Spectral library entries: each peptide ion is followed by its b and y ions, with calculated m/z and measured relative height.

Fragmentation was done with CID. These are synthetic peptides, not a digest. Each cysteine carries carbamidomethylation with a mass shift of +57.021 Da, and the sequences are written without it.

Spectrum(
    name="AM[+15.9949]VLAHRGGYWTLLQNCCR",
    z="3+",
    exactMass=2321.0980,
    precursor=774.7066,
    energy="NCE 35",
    mz=np.array([318.148, 335.150, 369.145, 425.687, 426.729, 431.232, 455.240, 482.229, 495.180, 502.269, 532.752, 536.771, 609.223, 625.792, 629.811, 639.328, 680.335, 707.324, 735.834, 737.282, 764.345, 793.419, 795.429, 842.396, 850.366, 852.451, 857.448, 910.925, 914.470, 946.444, 963.450, 994.485, 1002.986, 1052.520, 1064.498, 1072.536, 1074.500, 1250.577, 1258.615, 1527.683, 1585.831]),
    intensity=np.array([9.30, 2.33, 2.33, 2.33, 1.16, 3.49, 2.33, 4.65, 11.63, 2.33, 2.33, 3.49, 31.40, 5.81, 11.63, 15.11, 29.08, 2.33, 6.98, 100.00, 3.49, 36.04, 3.49, 6.98, 53.47, 8.14, 30.22, 40.70, 13.95, 43.02, 22.09, 11.63, 43.02, 48.83, 17.44, 6.98, 6.98, 6.98, 1.16, 2.33, 2.33]),
    label=["b3", "y2", "y5(2+)", "y6(2+)", "b8(2+)", "b4", "b9(2+)", "y7(2+)", "y3", "b5", "y8(2+)", "b10(2+)", "y4", "y9(2+)", "b11(2+)", "b6", "b12(2+)", "y10(2+)", "y11(2+)", "y5", "y12(2+)", "b14(2+)", "b7", "y13(2+)", "y6", "b8", "b15(2+)", "y14(2+)", "b16(2+)", "y15(2+)", "y7", "b17(2+)", "y16(2+)", "y17(2+)", "y8", "b10", "b18(2+)", "y9", "b11", "y12", "b14"]
)

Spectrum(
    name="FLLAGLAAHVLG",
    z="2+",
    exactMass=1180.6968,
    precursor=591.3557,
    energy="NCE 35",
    mz=np.array([189.123, 261.160, 288.192, 374.244, 425.251, 445.281, 447.763, 461.279, 496.288, 497.298, 502.302, 553.840, 567.325, 615.386, 680.409, 686.424, 737.430, 757.461, 808.468, 894.520, 921.552, 993.588]),
    intensity=np.array([3.00, 9.00, 1.00, 7.00, 5.00, 7.00, 10.00, 4.00, 9.00, 64.99, 4.00, 100.00, 12.00, 7.00, 4.00, 8.00, 21.00, 5.00, 15.00, 11.00, 16.00, 66.02]),
    label=["y2", "b2", "y3", "b3", "y4", "b4", "b9(2+)", "y10(2+)", "y5", "b10(2+)", "b5", "b11(2+)", "y6", "b6", "y7", "b7", "y8", "b8", "y9", "b9", "y10", "b10"]
)

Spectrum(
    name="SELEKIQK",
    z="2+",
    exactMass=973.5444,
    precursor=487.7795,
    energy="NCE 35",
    mz=np.array([147.113, 217.082, 258.679, 275.171, 330.166, 379.742, 388.255, 414.727, 444.263, 459.209, 516.350, 587.304, 645.393, 700.388, 758.477, 828.446]),
    intensity=np.array([6.00, 62.01, 1.00, 5.00, 15.00, 100.00, 17.00, 2.00, 12.00, 13.00, 34.01, 5.00, 50.98, 16.00, 99.02, 24.00]),
    label=["y1", "b2", "y4(2+)", "y2", "b3", "y6(2+)", "y3", "b7(2+)", "y7(2+)", "b4", "y4", "b5", "y5", "b6", "y6", "b7"]
)

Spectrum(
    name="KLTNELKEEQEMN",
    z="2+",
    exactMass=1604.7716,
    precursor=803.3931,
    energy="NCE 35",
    mz=np.array([242.186, 264.101, 343.234, 454.195, 457.277, 478.774, 510.737, 521.202, 543.295, 586.320, 607.325, 632.280, 650.245, 671.846, 682.804, 699.404, 737.366, 739.346, 779.288, 827.499, 907.383, 956.541, 1020.467, 1085.584, 1149.509, 1213.642, 1263.552, 1342.685, 1364.600, 1473.725, 1477.684]),
    intensity=np.array([3.75, 2.50, 6.25, 2.50, 5.00, 2.50, 2.50, 7.50, 5.00, 12.50, 8.75, 2.50, 7.50, 60.01, 23.75, 46.24, 100.00, 31.25, 7.50, 25.00, 20.00, 11.25, 11.25, 21.25, 5.00, 13.75, 6.25, 11.25, 11.25, 2.50, 3.75]),
    label=["b2", "y2", "b3", "y7(2+)", "b4", "b8(2+)", "y8(2+)", "y4", "b9(2+)", "b5", "b10(2+)", "y10(2+)", "y5", "b11(2+)", "y11(2+)", "b6", "b12(2+)", "y12(2+)", "y6", "b7", "y7", "b8", "y8", "b9", "y9", "b10", "y10", "b11", "y11", "b12", "y12"]
)

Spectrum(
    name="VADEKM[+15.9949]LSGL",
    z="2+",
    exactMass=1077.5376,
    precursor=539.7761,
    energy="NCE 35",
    mz=np.array([171.113, 189.123, 276.155, 286.140, 389.239, 397.210, 415.182, 445.718, 454.723, 474.229, 490.242, 664.370, 690.313, 793.412, 803.397, 890.429, 908.439, 947.450, 979.477]),
    intensity=np.array([10.00, 12.00, 11.00, 7.00, 5.00, 2.00, 9.00, 9.00, 10.00, 100.00, 9.00, 14.00, 3.00, 9.00, 24.00, 30.00, 45.00, 11.00, 6.00]),
    label=["b2", "y2", "y3", "b3", "y4", "y7(2+)", "b4", "b8(2+)", "y8(2+)", "b9(2+)", "y9(2+)", "y6", "b6", "y7", "b7", "b8", "y8", "b9", "y9"]
)

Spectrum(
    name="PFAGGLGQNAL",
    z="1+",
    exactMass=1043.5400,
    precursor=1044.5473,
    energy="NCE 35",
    mz=np.array([316.166, 373.187, 430.208, 445.241, 502.262, 543.293, 600.314, 615.346, 672.367, 728.373, 729.389, 800.426, 842.416, 913.453, 947.495]),
    intensity=np.array([2.00, 8.00, 7.00, 1.00, 4.00, 38.99, 8.00, 12.00, 12.00, 60.99, 37.01, 39.99, 52.98, 100.00, 6.00]),
    label=["b3", "b4", "b5", "y4", "y5", "b6", "b7", "y6", "y7", "b8", "y8", "y9", "b9", "b10", "y10"]
)

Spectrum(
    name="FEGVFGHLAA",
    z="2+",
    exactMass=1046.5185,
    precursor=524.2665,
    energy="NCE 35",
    mz=np.array([277.118, 308.166, 334.140, 387.682, 411.235, 433.208, 444.224, 450.732, 468.257, 479.743, 580.277, 615.325, 714.393, 771.415, 774.357, 887.441, 900.457, 958.478]),
    intensity=np.array([40.99, 1.00, 11.00, 3.00, 3.00, 29.00, 7.00, 3.00, 22.00, 77.00, 7.00, 75.00, 5.00, 100.00, 4.00, 7.00, 4.00, 5.00]),
    label=["b2", "y6(2+)", "b3", "b7(2+)", "y4", "b4", "b8(2+)", "y9(2+)", "y5", "b9(2+)", "b5", "y6", "y7", "y8", "b7", "b8", "y9", "b9"]
)

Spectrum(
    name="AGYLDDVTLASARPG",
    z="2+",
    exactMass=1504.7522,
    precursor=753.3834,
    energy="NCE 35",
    mz=np.array([292.129, 329.193, 400.230, 405.213, 487.262, 520.240, 558.299, 635.267, 667.341, 671.383, 689.354, 715.867, 717.865, 734.336, 772.431, 835.383, 871.500, 948.467, 986.527, 1019.504, 1101.553, 1106.536, 1177.573, 1214.638, 1333.675]),
    intensity=np.array([1.00, 8.00, 6.00, 2.00, 26.00, 3.00, 18.01, 5.00, 100.00, 8.00, 2.00, 15.00, 5.00, 9.00, 17.00, 5.00, 3.00, 10.00, 4.00, 15.00, 7.00, 5.00, 4.00, 1.00, 35.01]),
    label=["b3", "y3", "y4", "b4", "y5", "b5", "y6", "b6", "b13(2+)", "y7", "y13(2+)", "b14(2+)", "y14(2+)", "b7", "y8", "b8", "y9", "b9", "y10", "b10", "y11", "b11", "b12", "y12", "b13"]
)